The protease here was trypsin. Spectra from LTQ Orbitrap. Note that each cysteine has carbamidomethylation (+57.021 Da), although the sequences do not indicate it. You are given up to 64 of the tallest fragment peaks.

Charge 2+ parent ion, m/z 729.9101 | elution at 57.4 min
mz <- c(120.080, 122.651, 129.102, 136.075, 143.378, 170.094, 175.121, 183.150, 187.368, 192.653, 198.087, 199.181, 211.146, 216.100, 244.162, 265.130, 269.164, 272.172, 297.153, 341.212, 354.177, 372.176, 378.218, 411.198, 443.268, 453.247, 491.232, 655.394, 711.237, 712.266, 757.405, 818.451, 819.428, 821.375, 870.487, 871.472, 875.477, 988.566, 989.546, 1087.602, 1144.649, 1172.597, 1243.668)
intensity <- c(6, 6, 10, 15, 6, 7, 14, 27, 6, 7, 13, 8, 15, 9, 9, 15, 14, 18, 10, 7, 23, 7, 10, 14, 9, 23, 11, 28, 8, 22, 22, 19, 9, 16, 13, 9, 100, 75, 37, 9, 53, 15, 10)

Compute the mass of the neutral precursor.
A neutral mass of 1457.806 Da follows from (m/z − 1.00728) × 2.

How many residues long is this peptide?
It has 16 residues.

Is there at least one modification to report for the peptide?
No modification to report.

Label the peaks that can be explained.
{"y1": 175.121, "y2": 272.172, "y7": 655.394, "y8": 818.451, "y9": 875.477, "y10": 988.566, "y12": 1144.649, "b3": 216.100, "b3-H2O": 198.087, "b4-H2O": 297.153, "b5-H2O": 354.177, "b6-H2O": 453.247, "int(IP-CO)": 183.150, "int(IP)": 211.146, "immonium Y": 136.075}

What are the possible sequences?
1) GGTVGVIGYGGGVIPR (99%)